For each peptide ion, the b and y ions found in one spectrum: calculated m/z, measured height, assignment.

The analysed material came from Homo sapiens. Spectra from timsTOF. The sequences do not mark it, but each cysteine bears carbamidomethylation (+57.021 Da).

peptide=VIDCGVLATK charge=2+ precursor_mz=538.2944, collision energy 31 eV
	mz:319.198 int:46.85 y3
	mz:328.187 int:33.69 b3
	mz:432.282 int:46.31 y4
	mz:488.217 int:36.84 b4
	mz:531.350 int:47.90 y5
	mz:545.239 int:46.85 b5
	mz:588.372 int:11.05 y6
	mz:644.307 int:27.37 b6
	mz:748.402 int:36.30 y7
	mz:757.391 int:24.73 b7
	mz:863.429 int:100.00 y8
	mz:976.513 int:20.53 y9

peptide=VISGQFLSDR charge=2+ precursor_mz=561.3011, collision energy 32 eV
	mz:490.262 int:33.57 y4
	mz:632.340 int:76.42 b6
	mz:637.330 int:84.28 y5
	mz:765.389 int:48.56 y6
	mz:822.410 int:57.13 y7
	mz:832.456 int:6.43 b8
	mz:909.442 int:100.00 y8

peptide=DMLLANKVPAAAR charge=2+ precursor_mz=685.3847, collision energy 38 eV
	mz:247.075 int:20.23 b2
	mz:317.193 int:28.10 y3
	mz:360.159 int:100.00 b3
	mz:388.230 int:41.19 y4
	mz:473.243 int:45.70 b4
	mz:485.283 int:43.46 y5
	mz:544.280 int:22.85 b5
	mz:584.352 int:38.57 y6
	mz:658.323 int:16.86 b6
	mz:712.446 int:43.82 y7
	mz:786.418 int:4.87 b7
	mz:826.489 int:32.20 y8
	mz:885.486 int:25.46 b8
	mz:897.526 int:50.59 y9
	mz:1010.611 int:32.20 y10
	mz:1123.695 int:11.99 y11